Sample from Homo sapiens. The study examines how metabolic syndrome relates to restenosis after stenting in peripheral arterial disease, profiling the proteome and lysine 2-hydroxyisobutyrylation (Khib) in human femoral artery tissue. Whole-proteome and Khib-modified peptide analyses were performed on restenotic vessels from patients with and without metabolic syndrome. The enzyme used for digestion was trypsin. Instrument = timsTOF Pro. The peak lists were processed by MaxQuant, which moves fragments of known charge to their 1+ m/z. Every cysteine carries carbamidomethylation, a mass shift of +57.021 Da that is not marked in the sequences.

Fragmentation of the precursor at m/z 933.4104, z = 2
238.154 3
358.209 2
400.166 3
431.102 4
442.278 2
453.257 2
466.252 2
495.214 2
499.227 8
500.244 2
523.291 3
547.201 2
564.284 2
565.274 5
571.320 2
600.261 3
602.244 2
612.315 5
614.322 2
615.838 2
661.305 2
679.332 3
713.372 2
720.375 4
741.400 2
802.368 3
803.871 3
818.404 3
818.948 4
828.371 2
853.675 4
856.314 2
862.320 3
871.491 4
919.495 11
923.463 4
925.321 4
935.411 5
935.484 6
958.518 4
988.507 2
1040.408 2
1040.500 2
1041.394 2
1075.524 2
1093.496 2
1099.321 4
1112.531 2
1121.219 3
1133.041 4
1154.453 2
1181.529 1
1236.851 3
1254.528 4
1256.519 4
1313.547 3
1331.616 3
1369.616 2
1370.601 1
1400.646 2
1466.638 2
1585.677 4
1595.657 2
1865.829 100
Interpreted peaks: none made
Top hit: unidentified
Observed mass: 1864.806 Da